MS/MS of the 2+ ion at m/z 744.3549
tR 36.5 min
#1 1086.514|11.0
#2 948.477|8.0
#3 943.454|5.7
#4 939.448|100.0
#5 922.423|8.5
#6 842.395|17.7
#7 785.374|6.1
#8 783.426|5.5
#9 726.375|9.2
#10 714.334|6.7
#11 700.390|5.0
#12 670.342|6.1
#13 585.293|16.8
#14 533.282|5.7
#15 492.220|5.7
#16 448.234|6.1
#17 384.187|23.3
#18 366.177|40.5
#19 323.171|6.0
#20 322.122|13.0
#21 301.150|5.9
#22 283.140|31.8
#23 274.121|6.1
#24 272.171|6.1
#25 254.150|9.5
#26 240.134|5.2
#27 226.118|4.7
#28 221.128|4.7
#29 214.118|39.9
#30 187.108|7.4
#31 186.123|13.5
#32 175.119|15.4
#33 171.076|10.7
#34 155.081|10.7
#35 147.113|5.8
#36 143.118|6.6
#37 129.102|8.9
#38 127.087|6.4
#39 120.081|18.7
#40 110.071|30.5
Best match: (carb)-GLSTFPGAEHC(cam)LR, probability 99%
Formula: C63H98N20O20S | Calculated mass: 1486.6987 Da | Explained intensity: 69% | Backbone bonds with an ion: 10 of 12 | Observed mass: 1486.695 Da | Stretches of unproven order: G1-L2, C11-L12
Matched peaks:
#1 1086.514|11.0 <y9>
#2 948.477|8.0 <?>
#3 943.454|5.7 <?>
#4 939.448|100.0 <y8>
#5 922.423|8.5 <y8-NH3>
#6 842.395|17.7 <y7>
#7 785.374|6.1 <y6>
#8 783.426|5.5 <?>
#9 726.375|9.2 <?>
#10 714.334|6.7 <y5>
#11 700.390|5.0 <?>
#12 670.342|6.1 <?>
#13 585.293|16.8 <y4>
#14 533.282|5.7 <?>
#15 492.220|5.7 <internal PGAEH>
#16 448.234|6.1 <y3>
#17 384.187|23.3 <b4-H2O>
#18 366.177|40.5 <?>
#19 323.171|6.0 <?>
#20 322.122|13.0 <?>
#21 301.150|5.9 <b3>
#22 283.140|31.8 <b3-H2O>
#23 274.121|6.1 <internal C(cam)L>
#24 272.171|6.1 <?>
#25 254.150|9.5 <?>
#26 240.134|5.2 <?>
#27 226.118|4.7 <internal PGA>
#28 221.128|4.7 <?>
#29 214.118|39.9 <b2>
#30 187.108|7.4 <?>
#31 186.123|13.5 <a2>
#32 175.119|15.4 <y1>
#33 171.076|10.7 <?>
#34 155.081|10.7 <internal PG>
#35 147.113|5.8 <?>
#36 143.118|6.6 <?>
#37 129.102|8.9 <?>
#38 127.087|6.4 <internal PG-CO>
#39 120.081|18.7 <imm. F>
#40 110.071|30.5 <imm. H>

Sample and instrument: This one is from Homo sapiens. Sample details: clinical group: histologically normal; time: adult; material: monocytes; extract: basic reversed-phase peptide fractionation; method: basic reversed-phase fractionation, LTQ Orbitrap Velos; fraction: 09. The digestion used trypsin. Precursors were fragmented using HCD.